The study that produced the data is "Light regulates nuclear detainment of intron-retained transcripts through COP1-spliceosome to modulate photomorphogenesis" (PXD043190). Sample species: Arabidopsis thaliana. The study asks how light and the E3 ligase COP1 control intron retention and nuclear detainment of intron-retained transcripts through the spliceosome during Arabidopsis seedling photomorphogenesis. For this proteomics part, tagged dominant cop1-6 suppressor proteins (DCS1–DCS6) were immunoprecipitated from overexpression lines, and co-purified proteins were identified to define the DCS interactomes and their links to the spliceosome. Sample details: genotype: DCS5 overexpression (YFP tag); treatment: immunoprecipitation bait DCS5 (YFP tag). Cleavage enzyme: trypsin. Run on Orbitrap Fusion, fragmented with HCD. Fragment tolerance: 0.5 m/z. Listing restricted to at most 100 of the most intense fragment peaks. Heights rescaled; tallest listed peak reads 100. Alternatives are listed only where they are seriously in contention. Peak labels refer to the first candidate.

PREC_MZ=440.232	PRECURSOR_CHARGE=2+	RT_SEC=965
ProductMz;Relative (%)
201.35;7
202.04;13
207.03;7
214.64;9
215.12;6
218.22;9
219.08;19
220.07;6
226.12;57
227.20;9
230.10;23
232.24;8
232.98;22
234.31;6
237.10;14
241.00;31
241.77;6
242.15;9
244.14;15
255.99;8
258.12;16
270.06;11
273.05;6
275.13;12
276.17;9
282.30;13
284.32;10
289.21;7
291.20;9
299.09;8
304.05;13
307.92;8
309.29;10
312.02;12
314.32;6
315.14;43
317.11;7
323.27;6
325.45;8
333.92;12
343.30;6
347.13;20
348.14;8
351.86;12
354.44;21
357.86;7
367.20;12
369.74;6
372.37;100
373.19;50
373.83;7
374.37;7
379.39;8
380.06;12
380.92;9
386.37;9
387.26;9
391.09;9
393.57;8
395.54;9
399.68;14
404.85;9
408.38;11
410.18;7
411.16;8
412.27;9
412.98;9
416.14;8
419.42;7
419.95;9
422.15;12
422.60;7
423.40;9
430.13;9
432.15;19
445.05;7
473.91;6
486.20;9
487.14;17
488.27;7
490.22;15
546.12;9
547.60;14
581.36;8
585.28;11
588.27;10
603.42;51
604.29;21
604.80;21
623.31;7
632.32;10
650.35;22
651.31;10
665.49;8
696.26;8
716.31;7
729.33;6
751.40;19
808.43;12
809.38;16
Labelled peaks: a3 (202.04), b3 (230.10), y2 (275.13), y3 (372.37), y4 (487.14), y4 M+1 (488.27), b5-H2O (490.22), y5 (650.35), y5 M+1 (651.31), b7-NH3 (716.31), y6 (751.40), y7 (808.43)
Best match: AGTYDPKK, 98%
Mods: none
Chemical formula: C39H62N10O13
Share of listed intensity explained: 19%
Bond coverage: 6 of 7
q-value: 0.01
Measured neutral mass: 878.449 Da